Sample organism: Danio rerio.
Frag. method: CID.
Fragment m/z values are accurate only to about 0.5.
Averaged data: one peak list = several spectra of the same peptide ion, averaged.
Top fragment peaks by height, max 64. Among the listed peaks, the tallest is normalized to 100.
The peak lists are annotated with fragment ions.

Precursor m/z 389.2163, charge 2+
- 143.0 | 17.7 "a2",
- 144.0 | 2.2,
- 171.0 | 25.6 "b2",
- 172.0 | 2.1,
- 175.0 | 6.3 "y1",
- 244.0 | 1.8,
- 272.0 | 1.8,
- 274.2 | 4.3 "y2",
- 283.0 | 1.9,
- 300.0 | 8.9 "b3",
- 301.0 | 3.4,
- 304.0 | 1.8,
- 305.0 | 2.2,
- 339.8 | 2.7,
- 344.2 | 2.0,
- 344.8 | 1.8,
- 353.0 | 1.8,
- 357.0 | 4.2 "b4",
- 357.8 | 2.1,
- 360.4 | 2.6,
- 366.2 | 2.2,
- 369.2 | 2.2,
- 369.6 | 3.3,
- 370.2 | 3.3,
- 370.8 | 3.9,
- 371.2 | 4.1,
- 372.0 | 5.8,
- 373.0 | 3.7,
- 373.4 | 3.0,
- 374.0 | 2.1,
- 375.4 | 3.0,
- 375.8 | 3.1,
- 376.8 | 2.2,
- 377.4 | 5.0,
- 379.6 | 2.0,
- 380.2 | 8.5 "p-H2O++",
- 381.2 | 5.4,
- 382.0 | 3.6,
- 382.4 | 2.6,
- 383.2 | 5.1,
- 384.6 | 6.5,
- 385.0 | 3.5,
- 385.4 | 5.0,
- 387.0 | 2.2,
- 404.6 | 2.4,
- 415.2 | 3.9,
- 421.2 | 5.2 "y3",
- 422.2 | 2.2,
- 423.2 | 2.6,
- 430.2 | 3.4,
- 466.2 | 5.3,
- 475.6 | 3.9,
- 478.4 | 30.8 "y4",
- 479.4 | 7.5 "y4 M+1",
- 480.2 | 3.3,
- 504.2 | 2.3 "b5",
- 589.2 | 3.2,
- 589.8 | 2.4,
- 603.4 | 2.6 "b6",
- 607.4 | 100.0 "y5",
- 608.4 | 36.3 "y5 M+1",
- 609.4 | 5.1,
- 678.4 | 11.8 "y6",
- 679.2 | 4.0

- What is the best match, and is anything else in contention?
  VAEGFVR
Certainty: 0.99

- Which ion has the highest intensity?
  That's y5 at m/z 607.4, in other words the last 5 residues (EGFVR), charge 1+.

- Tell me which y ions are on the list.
  y1, y2, y3, y4, y5 and y6.

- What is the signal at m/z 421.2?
  Assignment for m/z 421.2: y3, i.e. the last 3 residues (FVR), charge 1+.

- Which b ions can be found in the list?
  b2, b3, b4, b5 and b6.